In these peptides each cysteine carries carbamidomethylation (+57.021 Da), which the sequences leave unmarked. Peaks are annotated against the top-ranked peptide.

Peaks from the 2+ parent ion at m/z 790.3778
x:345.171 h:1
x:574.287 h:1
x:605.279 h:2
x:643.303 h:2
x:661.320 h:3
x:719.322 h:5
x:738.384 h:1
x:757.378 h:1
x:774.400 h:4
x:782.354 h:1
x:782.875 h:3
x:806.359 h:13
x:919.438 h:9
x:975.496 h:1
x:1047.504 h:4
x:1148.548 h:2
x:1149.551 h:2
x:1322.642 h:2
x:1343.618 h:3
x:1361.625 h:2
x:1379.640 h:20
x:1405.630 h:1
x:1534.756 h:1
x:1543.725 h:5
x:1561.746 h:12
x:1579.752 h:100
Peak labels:
mz,ion
605.279,y5
719.322,y6
806.359,y7
919.438,y8
1047.504,y9
1148.548,y10
1379.640,y13
345.171,b4
661.320,b7
774.400,b8
1361.625,y13-H2O
643.303,b7-H2O
757.378,b8-NH3
1579.752,parent
1149.551,y10 isotope
Ranking:
* SLGSSTQLSNDEVDK - 99%
Modifications: none
Elemental formula: C63H106N18O29
Theoretical neutral mass: 1578.7373 Da
Mass error: +2.4 ppm
Backbone bonds with an ion: 8 of 14
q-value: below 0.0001
From protein: Glutamate dehydrogenase (AM587_10005866, W2LM18)
Precursor neutral mass: 1578.741 Da
Stretches of unproven order: S1-L2, G3-S4, D11-K15

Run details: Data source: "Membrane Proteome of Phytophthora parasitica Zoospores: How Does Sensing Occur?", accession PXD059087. Origin (species): Phytophthora nicotianae. The sample: material: zoospore flagella membrane fraction; time: zoospore stage; medium: V8 liquid medium, then 2% water agar for 7 days, zoospores released in water; extract: membrane-enriched (Mem-PER), SDS-PAGE gel band in-gel tryptic digest. The protein sample was treated with trypsin for digestion. Source instrument: timsTOF Pro.